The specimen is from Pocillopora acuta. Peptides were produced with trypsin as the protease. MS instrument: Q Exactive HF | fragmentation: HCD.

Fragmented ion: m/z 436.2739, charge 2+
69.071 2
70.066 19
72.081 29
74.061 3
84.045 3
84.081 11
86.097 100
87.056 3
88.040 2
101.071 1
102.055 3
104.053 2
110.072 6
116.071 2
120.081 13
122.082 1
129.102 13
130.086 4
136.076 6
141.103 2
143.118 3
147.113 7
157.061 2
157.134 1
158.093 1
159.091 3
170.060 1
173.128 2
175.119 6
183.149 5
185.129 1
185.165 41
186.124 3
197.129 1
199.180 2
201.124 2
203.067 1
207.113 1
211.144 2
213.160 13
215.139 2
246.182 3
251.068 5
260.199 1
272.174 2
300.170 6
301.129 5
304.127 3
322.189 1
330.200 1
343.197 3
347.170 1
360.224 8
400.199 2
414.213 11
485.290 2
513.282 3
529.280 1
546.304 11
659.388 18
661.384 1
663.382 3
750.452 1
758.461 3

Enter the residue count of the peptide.
It has 7 residues.

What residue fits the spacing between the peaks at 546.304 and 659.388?
The separation is 113.084, consistent with leucine or isoleucine (L/I) at residue mass 113.084.

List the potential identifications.
LVIWNVK
Estimated probability: 99%

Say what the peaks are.
147.113 [y1] | 246.182 [y2] | 360.224 [y3] | 546.304 [y4] | 659.388 [y5] | 330.200 [y5++] | 758.461 [y6] | 213.160 [b2] | 129.102 [y1-H2O] | 130.086 [y1-NH3] | 343.197 [y3-NH3] | 529.280 [y4-NH3] | 185.165 [a2] | 272.174 [int(IW-CO)] | 300.170 [int(IW)] | 301.129 [int(WN)] | 400.199 [int(WNV)] | 414.213 [int(IWN)] | 513.282 [int(VIWN)] | 72.081 [immonium V] | 84.081 [immonium K-NH3] | 86.097 [immonium L/I] | 87.056 [immonium N] | 159.091 [immonium W]

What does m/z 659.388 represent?
The ion at m/z 659.388 is y5, corresponding to the last 5 residues (IWNVK), charge 1+.

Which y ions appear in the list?
y1, y2, y3, y4, y5 and y6.

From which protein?
Actin-related protein 2/3 complex subunit (pdam_00018505, A0A3M6TET8, Pocillopora damicornis), residues 345 to 351; it is shared, with other genes numbering 1.

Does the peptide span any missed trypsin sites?
No missed sites.